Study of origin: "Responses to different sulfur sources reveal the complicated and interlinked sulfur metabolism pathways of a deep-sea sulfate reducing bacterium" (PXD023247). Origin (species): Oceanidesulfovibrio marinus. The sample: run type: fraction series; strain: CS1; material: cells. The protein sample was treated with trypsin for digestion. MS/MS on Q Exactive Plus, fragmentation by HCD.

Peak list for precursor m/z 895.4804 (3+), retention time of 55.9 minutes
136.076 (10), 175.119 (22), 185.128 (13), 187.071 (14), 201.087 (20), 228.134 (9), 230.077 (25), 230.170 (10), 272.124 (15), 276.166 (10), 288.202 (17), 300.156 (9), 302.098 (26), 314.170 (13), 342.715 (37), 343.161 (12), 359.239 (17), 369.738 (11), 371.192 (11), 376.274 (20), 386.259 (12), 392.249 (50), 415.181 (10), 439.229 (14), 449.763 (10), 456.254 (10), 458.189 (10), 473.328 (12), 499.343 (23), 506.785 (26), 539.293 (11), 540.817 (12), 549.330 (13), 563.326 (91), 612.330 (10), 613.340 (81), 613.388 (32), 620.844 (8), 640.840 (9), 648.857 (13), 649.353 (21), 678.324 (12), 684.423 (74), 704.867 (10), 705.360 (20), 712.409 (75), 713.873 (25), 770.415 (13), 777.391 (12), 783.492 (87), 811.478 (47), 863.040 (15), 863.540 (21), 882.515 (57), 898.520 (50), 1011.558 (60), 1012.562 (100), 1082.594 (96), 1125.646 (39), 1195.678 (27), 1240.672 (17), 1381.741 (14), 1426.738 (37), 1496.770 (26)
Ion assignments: 1012.56 = b8, 1082.59 = y11-CH4SO, 783.49 = b6, 613.34 = y6-CH4SO, 712.41 = y7-CH4SO, 684.42 = b5, 1011.56 = y10-CH4SO, 882.52 = y9-CH4SO, 898.52 = b7, 811.48 = y8-CH4SO, 1125.65 = b9, 613.39 = b4, 1195.68 = y12-CH4SO, 499.34 = b3, 175.12 = y1, 359.24 = y3, 288.20 = y2, 272.12 = int AEA, 1381.74 = y14-CH4SO, 314.17 = int EIA, 386.26 = b2, 343.16 = int DNI, 371.19 = int GEIA, 456.25 = y4-NH3, 230.17 = intact tag, 300.16 = int GEI
Interpretation: (+229.16)-GVLNAVDNINGEIAEAVVGM(+15.99)NAIR
P(correct): 90%
Modifications: a TMT 6/10/11-plex tag on the N-terminus and oxidation on M20
Error: +1.0 ppm
Bonds covered: 11 of 23
Organism: Oceanidesulfovibrio marinus
Order not shown by the fragments: G1-V2, N10-N21